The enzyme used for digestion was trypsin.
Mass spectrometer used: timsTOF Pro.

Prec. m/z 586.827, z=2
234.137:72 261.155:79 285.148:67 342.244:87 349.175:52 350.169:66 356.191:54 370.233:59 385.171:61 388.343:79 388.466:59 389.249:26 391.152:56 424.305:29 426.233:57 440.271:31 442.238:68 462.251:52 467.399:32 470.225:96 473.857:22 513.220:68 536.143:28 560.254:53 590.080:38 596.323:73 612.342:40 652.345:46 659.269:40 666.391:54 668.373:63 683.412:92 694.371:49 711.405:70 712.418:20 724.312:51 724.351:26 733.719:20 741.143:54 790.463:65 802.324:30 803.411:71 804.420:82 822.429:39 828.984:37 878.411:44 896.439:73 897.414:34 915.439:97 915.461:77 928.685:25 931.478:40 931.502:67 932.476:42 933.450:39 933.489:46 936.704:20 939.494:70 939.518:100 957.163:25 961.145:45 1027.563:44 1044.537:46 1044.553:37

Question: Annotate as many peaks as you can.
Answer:
349.175,y_3
462.251,y_4
803.411,y_7
931.478,y_8
1044.553,y_9
612.342,b_5
711.405,b_6
939.518,b_8
694.371,b_6-NH3
342.244,a_3
683.412,a_6
932.476,y_8 isotope

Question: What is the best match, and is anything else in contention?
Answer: KLQNQVLDSK (0.99)